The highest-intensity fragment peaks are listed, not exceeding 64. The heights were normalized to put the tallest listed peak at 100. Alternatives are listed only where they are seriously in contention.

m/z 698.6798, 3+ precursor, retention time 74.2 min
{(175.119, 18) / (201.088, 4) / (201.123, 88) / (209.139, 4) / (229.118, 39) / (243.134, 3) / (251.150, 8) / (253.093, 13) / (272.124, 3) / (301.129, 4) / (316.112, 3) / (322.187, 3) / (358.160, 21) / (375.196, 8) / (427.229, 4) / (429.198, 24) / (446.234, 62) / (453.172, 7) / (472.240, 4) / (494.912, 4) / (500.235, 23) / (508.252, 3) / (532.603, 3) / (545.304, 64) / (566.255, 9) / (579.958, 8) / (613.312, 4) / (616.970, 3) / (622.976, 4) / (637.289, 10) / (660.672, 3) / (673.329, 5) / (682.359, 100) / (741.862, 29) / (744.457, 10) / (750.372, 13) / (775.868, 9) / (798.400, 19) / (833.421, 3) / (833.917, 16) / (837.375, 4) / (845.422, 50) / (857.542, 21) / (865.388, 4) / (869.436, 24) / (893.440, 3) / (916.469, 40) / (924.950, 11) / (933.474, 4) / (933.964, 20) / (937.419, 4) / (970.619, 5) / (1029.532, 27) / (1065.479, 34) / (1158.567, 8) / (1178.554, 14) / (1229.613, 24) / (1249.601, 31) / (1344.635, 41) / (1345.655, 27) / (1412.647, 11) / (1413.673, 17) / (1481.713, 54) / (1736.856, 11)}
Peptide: DLEAALHDAELAYHVAAER - 0.99
Chemical formula: C91H140N26O31 | Monoisotopic mass: 2093.0178 Da | Error: -0.1 ppm | Share of listed intensity explained: 77% | Cleavages seen: 16 of 18 | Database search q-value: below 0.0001 | Taxon: Sordaria macrospora | Measured neutral mass: 2093.018 Da
Identified fragments:
{(175.119, 18) y1 / (201.088, 4) internal-EA / (201.123, 88) a2 / (209.139, 4) unknown / (229.118, 39) b2 / (243.134, 3) internal-LE / (251.150, 8) internal-LH / (253.093, 13) internal-HD / (272.124, 3) internal-EAA / (301.129, 4) internal-YH / (316.112, 3) internal-DAE / (322.187, 3) internal-ALH / (358.160, 21) b3 / (375.196, 8) y3 / (427.229, 4) unknown / (429.198, 24) b4 / (446.234, 62) y4 / (453.172, 7) internal-HDAE / (472.240, 4) a5 / (494.912, 4) unknown / (500.235, 23) b5 / (508.252, 3) unknown / (532.603, 3) unknown / (545.304, 64) y5 / (566.255, 9) unknown / (579.958, 8) unknown / (613.312, 4) b6 / (616.970, 3) unknown / (622.976, 4) unknown / (637.289, 10) unknown / (660.672, 3) unknown / (673.329, 5) unknown / (682.359, 100) y6 / (741.862, 29) unknown / (744.457, 10) unknown / (750.372, 13) b7 / (775.868, 9) unknown / (798.400, 19) unknown / (833.421, 3) y15^2+ / (833.917, 16) unknown / (837.375, 4) unknown / (845.422, 50) y7 / (857.542, 21) unknown / (865.388, 4) b8 / (869.436, 24) unknown / (893.440, 3) unknown / (916.469, 40) y8 / (924.950, 11) y17-NH3^2+ / (933.474, 4) y17^2+ / (933.964, 20) unknown / (937.419, 4) unknown / (970.619, 5) unknown / (1029.532, 27) y9 / (1065.479, 34) b10 / (1158.567, 8) y10 / (1178.554, 14) b11 / (1229.613, 24) y11 / (1249.601, 31) b12 / (1344.635, 41) y12 / (1345.655, 27) unknown / (1412.647, 11) b13 / (1413.673, 17) unknown / (1481.713, 54) y13 / (1736.856, 11) y16}
Looks chimeric with: LGANAILGVSLAVAK (2+, m/z 698.93): 427.229 [b5], 744.457 [y8], 857.542 [y9], 970.619 [y10]

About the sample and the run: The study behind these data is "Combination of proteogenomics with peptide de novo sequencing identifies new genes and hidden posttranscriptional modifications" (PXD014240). Sampled organism(s): Sordaria macrospora. Recorded for this sample: strain: R19027 (wild type); genotype: wild type; genome: PRJNA391581; material: mycelium; time: 7 days; medium: BMM liquid medium; method: trypsin digestion, pH 8. Cleavage enzyme: trypsin.